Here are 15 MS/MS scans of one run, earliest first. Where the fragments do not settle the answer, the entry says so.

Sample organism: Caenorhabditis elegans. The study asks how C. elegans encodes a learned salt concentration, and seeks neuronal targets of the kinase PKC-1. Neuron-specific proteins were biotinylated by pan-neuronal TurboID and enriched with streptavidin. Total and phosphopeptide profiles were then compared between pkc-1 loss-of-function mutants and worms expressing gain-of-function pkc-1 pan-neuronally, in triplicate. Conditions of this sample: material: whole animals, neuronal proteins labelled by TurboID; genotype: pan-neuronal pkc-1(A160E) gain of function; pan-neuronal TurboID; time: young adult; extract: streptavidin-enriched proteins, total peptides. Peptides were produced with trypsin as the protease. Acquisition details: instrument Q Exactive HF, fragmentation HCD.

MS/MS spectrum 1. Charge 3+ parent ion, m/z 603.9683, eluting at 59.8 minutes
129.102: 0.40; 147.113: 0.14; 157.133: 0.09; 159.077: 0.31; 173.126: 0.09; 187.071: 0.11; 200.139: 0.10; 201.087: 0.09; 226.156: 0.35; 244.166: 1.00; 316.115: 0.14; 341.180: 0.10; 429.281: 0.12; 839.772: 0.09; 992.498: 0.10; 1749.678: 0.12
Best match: DAEASTPKEPEAPKDPK
Estimated confidence: probable
Fragment matches: y2 = 244.166 | y1-H2O = 129.102 | y2-H2O = 226.156 | a2 = 159.077 | b3 = 316.115 | y1 = 147.113 | b2 = 187.071 | y3-H2O = 341.180 | y9-H2O = 992.498 | int(AE) = 201.087

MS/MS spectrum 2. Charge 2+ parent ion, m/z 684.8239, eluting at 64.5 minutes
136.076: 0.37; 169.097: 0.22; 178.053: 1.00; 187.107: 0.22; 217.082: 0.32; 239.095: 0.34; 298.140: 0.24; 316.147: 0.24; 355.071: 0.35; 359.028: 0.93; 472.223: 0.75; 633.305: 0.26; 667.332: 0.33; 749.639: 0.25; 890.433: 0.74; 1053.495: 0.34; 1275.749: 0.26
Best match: VSEYGTVHGYEK
Estimated confidence: probable
Fragment matches: y8 = 890.433 | immonium Y = 136.076 | y9 = 1053.495 | y5 = 633.305 | b3-H2O = 298.140 | b3 = 316.147 | b2-H2O = 169.097 | b2 = 187.107

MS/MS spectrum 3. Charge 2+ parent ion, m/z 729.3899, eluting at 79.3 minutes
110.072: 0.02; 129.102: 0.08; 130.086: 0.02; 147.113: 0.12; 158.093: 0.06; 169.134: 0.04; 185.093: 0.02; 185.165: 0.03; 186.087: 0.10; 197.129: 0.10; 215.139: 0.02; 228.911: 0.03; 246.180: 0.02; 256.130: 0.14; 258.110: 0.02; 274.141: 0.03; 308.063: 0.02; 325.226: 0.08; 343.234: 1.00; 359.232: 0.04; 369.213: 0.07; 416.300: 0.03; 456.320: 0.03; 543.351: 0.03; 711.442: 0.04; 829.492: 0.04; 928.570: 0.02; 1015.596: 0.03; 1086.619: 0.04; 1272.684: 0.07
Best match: NAGEASVANIDKLR
Estimated confidence: probable
Fragment matches: b2 = 186.087 | y12 = 1272.684 | a2 = 158.093 | y7 = 829.492 | y10 = 1086.619 | y9 = 1015.596 | y3 = 416.300 | y8 = 928.570

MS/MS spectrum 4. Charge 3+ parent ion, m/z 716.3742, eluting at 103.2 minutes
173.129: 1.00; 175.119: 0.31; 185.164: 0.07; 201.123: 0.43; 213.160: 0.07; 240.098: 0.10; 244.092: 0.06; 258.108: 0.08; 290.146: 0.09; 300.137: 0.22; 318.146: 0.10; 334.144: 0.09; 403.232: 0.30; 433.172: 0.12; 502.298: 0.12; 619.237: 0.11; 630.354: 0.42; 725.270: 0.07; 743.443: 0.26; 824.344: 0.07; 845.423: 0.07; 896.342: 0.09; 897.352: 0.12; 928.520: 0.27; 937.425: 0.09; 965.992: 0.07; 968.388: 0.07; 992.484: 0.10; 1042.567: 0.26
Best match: TVEQYKNELNGQLQVLDR
Estimated confidence: secure
Fragment matches: a2 = 173.129 | b2 = 201.123 | y5 = 630.354 | y1 = 175.119 | y3 = 403.232 | y8 = 928.520 | y6 = 743.443 | y9 = 1042.567 | y4 = 502.298 | int(EQ-H2O) = 240.098 | y2 = 290.146 | int(EQ) = 258.108 | b7-H2O = 845.423 | int(VL) = 213.160 | int(VL-CO) = 185.164 | int(NE) = 244.092

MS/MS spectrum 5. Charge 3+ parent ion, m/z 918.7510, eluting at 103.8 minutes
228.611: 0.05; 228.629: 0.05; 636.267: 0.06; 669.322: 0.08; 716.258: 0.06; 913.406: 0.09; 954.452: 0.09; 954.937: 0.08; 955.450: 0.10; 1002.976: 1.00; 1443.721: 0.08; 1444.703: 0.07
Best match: TADSNFNPPGFYSTAATVQHSAEADR
Estimated confidence: uncertain
Fragment matches: y19²⁺ = 1002.976 | y8 = 913.406 | y18²⁺ = 954.452 | b6 = 636.267

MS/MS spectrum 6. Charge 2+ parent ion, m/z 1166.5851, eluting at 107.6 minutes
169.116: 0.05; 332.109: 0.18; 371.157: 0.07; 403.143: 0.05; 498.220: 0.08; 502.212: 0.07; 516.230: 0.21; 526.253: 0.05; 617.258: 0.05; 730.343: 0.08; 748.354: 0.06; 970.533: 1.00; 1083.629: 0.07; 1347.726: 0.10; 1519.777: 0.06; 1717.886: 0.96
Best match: LASEDVPTGDYTIPLGQAETVR
Estimated confidence: probable
Fragment matches: y9 = 970.533 | y16 = 1717.886 | b5 = 516.230 | int(SED) = 332.109 | y12 = 1347.726 | b5-H2O = 498.220 | int(PTGD) = 371.157 | y10 = 1083.629 | y14 = 1519.777

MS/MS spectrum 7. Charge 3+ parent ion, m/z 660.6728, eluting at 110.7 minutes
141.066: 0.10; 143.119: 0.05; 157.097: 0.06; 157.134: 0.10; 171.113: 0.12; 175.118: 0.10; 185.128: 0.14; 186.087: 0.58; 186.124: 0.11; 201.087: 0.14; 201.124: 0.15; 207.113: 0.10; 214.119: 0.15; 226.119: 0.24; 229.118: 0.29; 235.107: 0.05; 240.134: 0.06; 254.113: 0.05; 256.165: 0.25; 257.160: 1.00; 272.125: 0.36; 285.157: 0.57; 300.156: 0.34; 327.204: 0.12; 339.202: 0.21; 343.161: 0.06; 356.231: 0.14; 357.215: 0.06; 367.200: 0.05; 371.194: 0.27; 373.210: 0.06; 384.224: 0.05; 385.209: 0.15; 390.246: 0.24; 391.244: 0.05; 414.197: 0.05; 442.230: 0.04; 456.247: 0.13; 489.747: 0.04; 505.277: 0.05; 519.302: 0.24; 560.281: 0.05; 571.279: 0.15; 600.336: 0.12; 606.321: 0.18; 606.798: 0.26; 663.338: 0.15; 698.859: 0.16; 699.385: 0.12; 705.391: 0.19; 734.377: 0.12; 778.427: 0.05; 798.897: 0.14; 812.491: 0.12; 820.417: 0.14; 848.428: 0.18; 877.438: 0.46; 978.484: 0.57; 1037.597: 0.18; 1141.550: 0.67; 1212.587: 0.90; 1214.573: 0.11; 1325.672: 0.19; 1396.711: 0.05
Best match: AGGVVEAAIAYTGDVTDKSR
Estimated confidence: secure
Fragment matches: a4 = 257.160 | y11 = 1212.587 | y10 = 1141.550 | b3 = 186.087 | b4 = 285.157 | y9 = 978.484 | y8 = 877.438 | int(EAA) = 272.125 | int(VEA) = 300.156 | int(VE) = 229.118 | int(VEAA) = 371.194 | y11²⁺ = 606.798 | int(GVV) = 256.165 | y3 = 390.246 | y12 = 1325.672 | y6 = 705.391 | y16²⁺ = 848.428 | y5 = 606.321 | y13²⁺ = 698.859 | y10²⁺ = 571.279 | y12²⁺ = 663.338 | int(GVVE) = 385.209 | int(GGV) = 214.119 | int(VT) = 201.124 | a5 = 356.231 | y7 = 820.417 | int(AI) = 185.128 | int(EA) = 201.087 | y15²⁺ = 798.897 | int(AAIA) = 327.204 | y14²⁺ = 734.377 | int(AI-CO) = 157.134 | int(AY-CO) = 207.113 | y1 = 175.118 | int(GV) = 157.097 | y13 = 1396.711 | int(EAA-H2O) = 254.113 | int(AY) = 235.107 | y4 = 505.277 | b5 = 384.224 | y9²⁺ = 489.747

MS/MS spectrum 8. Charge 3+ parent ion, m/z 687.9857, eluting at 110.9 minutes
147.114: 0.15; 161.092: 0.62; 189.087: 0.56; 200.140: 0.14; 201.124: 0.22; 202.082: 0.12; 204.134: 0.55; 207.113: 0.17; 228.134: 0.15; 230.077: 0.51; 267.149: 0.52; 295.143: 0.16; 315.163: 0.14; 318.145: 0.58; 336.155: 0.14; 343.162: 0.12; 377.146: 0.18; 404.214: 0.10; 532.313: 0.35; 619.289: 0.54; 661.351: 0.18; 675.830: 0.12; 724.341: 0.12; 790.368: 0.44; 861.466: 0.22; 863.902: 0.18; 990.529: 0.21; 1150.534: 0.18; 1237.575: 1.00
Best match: TSFFDNISC(+57.02)ESLEKAEGK
Estimated confidence: secure
Fragment matches: y11 = 1237.575 | a2 = 161.092 | b3-H2O = 318.145 | b2 = 189.087 | y2 = 204.134 | y11²⁺ = 619.289 | int(FF-CO) = 267.149 | int(DN) = 230.077 | y14²⁺ = 790.368 | y5 = 532.313 | y8 = 861.466 | int(IS) = 201.124 | y10 = 1150.534 | y6 = 661.351 | int(FDN) = 377.146 | y15²⁺ = 863.902 | int(FF) = 295.143 | int(NI) = 228.134 | y1 = 147.114 | int(KA) = 200.140 | y3-H2O = 315.163 | b3 = 336.155 | y12²⁺ = 675.830 | int(DNI) = 343.162 | y13-NH3²⁺ = 724.341 | int(DN-CO) = 202.082 | y4 = 404.214

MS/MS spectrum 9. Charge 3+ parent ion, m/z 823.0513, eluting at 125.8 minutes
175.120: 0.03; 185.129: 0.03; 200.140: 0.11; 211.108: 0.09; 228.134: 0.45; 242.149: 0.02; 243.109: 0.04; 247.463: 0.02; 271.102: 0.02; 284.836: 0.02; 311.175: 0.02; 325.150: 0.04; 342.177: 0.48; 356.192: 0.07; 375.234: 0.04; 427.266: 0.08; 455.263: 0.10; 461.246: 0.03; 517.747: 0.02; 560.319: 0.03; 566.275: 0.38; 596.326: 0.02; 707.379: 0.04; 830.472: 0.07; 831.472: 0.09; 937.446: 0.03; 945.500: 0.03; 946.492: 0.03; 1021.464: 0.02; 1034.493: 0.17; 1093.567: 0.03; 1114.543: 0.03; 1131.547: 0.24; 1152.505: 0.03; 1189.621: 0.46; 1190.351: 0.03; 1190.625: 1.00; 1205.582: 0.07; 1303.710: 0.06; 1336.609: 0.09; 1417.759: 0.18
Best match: AIGFSVFHSC(+57.02)VMPPDDFVANTR
Estimated confidence: probable
Fragment matches: y10²⁺ = 566.275 | y10 = 1131.547 | y9 = 1034.493 | b12 = 1336.609 | b11 = 1205.582 | y6 = 707.379 | y5 = 560.319 | b9 = 946.492 | y1 = 175.120 | b2 = 185.129 | y8 = 937.446 | y4 = 461.246 | y9²⁺ = 517.747 | b3 = 242.149
Likely also present: VQNLPFDLVQDSIR/2 at m/z 822.44, with b2 = 228.134 | b3 = 342.177 | y3 = 375.234 | b4 = 455.263 | y7 = 830.472 | y8 = 945.500 | y10 = 1189.621

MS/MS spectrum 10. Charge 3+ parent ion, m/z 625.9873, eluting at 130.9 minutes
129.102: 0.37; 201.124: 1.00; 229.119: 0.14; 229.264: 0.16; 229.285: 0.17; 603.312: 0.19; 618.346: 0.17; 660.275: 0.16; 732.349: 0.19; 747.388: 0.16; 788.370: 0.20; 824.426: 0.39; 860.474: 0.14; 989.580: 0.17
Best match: DIC(+57.02)DRLDKLEAELTGK
Estimated confidence: probable
Fragment matches: a2 = 201.124 | y14²⁺ = 824.426 | y1-H2O = 129.102 | y6 = 618.346 | y7 = 747.388 | b5 = 660.275 | y8 = 860.474 | b2 = 229.119

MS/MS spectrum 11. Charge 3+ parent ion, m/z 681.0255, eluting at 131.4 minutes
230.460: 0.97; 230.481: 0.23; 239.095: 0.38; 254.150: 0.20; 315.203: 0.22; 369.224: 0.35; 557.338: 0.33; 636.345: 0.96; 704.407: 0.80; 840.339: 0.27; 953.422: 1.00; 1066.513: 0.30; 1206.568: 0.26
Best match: (+42.01)-SEELHSDLIASIFGGKPAK
Estimated confidence: probable
Fragment matches: b8 = 953.422 | y7 = 704.407 | y6 = 557.338 | b9 = 1066.513 | b7 = 840.339 | b11-H2O = 1206.568 | y3 = 315.203

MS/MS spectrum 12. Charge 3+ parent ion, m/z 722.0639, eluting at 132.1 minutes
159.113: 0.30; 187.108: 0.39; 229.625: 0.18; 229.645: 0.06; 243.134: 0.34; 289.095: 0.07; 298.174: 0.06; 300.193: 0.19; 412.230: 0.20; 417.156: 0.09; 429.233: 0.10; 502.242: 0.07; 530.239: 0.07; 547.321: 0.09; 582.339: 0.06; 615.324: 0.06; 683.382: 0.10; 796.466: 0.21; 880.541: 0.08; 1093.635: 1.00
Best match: SVLELGC(+57.02)GAALPSILTAVHGAK
Estimated confidence: probable
Fragment matches: y11 = 1093.635 | b2 = 187.108 | int(LE) = 243.134 | a2 = 159.113 | y8 = 796.466 | y4 = 412.230 | b3 = 300.193 | b4 = 429.233 | y7 = 683.382 | y11²⁺ = 547.321 | int(C(+57.02)GA) = 289.095 | y6 = 582.339 | int(LPS) = 298.174

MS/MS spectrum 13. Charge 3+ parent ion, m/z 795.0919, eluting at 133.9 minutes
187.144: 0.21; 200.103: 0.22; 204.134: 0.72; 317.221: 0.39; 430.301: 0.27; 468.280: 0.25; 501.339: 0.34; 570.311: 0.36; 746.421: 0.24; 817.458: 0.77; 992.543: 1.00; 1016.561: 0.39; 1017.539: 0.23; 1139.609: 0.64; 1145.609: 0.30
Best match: KLPEPVDVNFVEAQANMALLGK
Estimated confidence: secure
Fragment matches: b9 = 992.543 | y8 = 817.458 | y2 = 204.134 | b10 = 1139.609 | y3 = 317.221 | y10 = 1016.561 | b10²⁺ = 570.311 | y5 = 501.339 | y11 = 1145.609 | y4 = 430.301 | b4 = 468.280 | y7 = 746.421 | int(AQ) = 200.103

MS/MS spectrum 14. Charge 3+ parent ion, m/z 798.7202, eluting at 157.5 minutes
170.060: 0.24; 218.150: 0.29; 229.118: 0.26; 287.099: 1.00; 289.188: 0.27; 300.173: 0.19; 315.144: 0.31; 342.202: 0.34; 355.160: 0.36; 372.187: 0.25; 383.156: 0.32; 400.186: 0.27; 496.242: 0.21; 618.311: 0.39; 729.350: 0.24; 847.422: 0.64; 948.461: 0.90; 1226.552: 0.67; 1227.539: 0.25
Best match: GNDLLVEIWQDYTTQEEAAAK
Estimated confidence: probable
Fragment matches: b3 = 287.099 | y9 = 948.461 | y11 = 1226.552 | y8 = 847.422 | y6 = 618.311 | int(DLL) = 342.202 | b4-NH3 = 383.156 | int(WQ) = 315.144 | y2 = 218.150 | y3 = 289.188 | b4 = 400.186 | int(DL) = 229.118 | a4 = 372.187 | y7-NH3 = 729.350 | b5-NH3 = 496.242 | int(IW) = 300.173

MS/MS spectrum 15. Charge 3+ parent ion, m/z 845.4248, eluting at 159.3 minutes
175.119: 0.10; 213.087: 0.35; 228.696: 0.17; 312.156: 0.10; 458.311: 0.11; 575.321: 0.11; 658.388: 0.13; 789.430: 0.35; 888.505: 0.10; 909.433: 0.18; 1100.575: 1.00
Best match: IFSQVVGDVDTC(+57.02)LPDVMAELGIR
Estimated confidence: probable
Fragment matches: y10 = 1100.575 | y7 = 789.430 | int(PD) = 213.087 | y6 = 658.388 | b5 = 575.321 | y4 = 458.311 | y8 = 888.505 | y1 = 175.119 | int(PDV) = 312.156